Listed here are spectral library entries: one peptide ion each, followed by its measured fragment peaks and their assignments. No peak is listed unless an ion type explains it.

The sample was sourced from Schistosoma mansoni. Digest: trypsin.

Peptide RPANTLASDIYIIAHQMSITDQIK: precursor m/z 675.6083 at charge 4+
260.197	106	y2
439.239	163	b4
512.294	141	a5
522.279	157	b5-H2O
540.290	740	b5
604.333	154	y5
636.325	111	y11²⁺
653.375	289	b6
804.448	98	y7
909.441	119	b9-NH3
926.468	999	b9
935.491	140	y8
936.479	97	y16-NH3²⁺
1039.545	107	b10
1046.515	132	y9-NH3
1063.550	116	y9
1200.604	387	y10
1271.636	145	y11
Estimated probability: 0.99

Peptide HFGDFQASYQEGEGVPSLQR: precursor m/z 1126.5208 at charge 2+
175.119	438	y1
201.123	101	int. SL
257.139	695	a2
285.134	792	b2
303.176	114	y2
320.124	191	int. FGD
324.145	202	b3-H2O
457.183	435	b4
583.321	255	y5-NH3
600.346	999	y5
604.254	150	b5
732.305	184	b6
756.439	373	y7
803.350	129	b7
872.358	54	b8-H2O
890.384	57	b8
942.497	503	y9
1071.538	213	y10
1199.593	300	y11
1362.659	469	y12
1432.694	123	y13-NH3
1449.685	343	y13
1450.699	364	y13 isotope
1520.726	674	y14
1631.780	71	y15-NH3
1632.778	95	y15-NH3 isotope
1648.804	126	y15
1795.857	322	y16
1967.913	161	y18
2114.975	160	y19
Estimated probability: 0.99

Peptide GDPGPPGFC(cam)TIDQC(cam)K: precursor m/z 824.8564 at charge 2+
120.081	59	immonium F
127.086	93	int. PG-CO
129.102	163	y1-H2O
130.086	53	y1-NH3
133.043	47	immonium C(cam)
147.113	90	y1
155.081	252	int. PG
187.144	34	int. TI-CO
197.128	39	int. TI-H2O
215.139	52	int. TI
244.093	35	int. DQ
252.097	49	b3-H2O
252.133	60	int. PGP
270.108	68	b3
307.143	152	y2
327.129	85	b4
417.191	81	y3-H2O
418.174	134	y3-NH3
424.183	35	b5
435.200	90	y3
462.178	31	int. PGFC(cam)
550.226	147	y4
764.358	76	y6
924.383	128	y7
1071.454	42	y8
1128.482	146	y9
1225.531	775	y10
1322.579	999	y11
1379.605	111	y12
1476.652	55	y13
Estimated probability: 0.99

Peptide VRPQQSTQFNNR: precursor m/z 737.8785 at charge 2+
112.087	83	immonium R-NH3
120.081	124	immonium F
158.092	88	y1-NH3
175.119	349	y1
226.118	163	int. PQ
239.150	671	b2-NH3
256.177	198	b2
272.134	68	y2-NH3
354.177	66	int. PQQ
386.179	40	y3-NH3
403.204	41	y3
550.274	55	y4
609.346	44	b5
728.872	61	precursor-H2O²⁺
797.426	40	b7
866.410	145	y7
925.482	139	b8
977.448	51	y8-NH3
994.470	203	y8
1104.519	49	y9-H2O
1122.518	52	y9
1186.595	75	b10
1202.543	153	y10-NH3
1219.582	999	y10
1300.638	38	b11
1301.652	58	b11 isotope
1358.653	183	y11-NH3
Estimated probability: 0.99

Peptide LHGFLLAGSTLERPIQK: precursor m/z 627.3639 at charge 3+
130.086	363	y1-NH3
147.113	436	y1
216.098	178	int. AGS
223.155	322	a2
251.150	900	b2
258.144	261	y2-NH3
308.171	269	b3
318.181	442	int. GFL
455.240	392	b4
568.325	530	b5
681.415	165	b6
770.455	342	y6
883.545	270	y7
984.594	187	y8
1071.595	344	y9
1128.632	863	y10
1199.675	999	y11
1312.764	179	y12
Estimated probability: 0.99

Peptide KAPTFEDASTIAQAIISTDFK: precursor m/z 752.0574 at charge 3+
183.112	203	b2-NH3
200.139	176	b2
270.144	168	int. APT
294.181	757	y2
313.188	245	int. IAQ
409.208	311	y3
475.221	186	int. PTFE
510.254	307	y4
590.246	185	int. PTFED
597.287	999	y5
710.368	621	y6
789.373	334	b7
823.455	672	y7
860.420	323	b8
894.487	672	y8
929.431	310	b9-H2O
1005.523	253	y9-NH3
1022.546	201	y9
1030.486	898	b10-H2O
1048.500	415	b10
Estimated probability: 0.99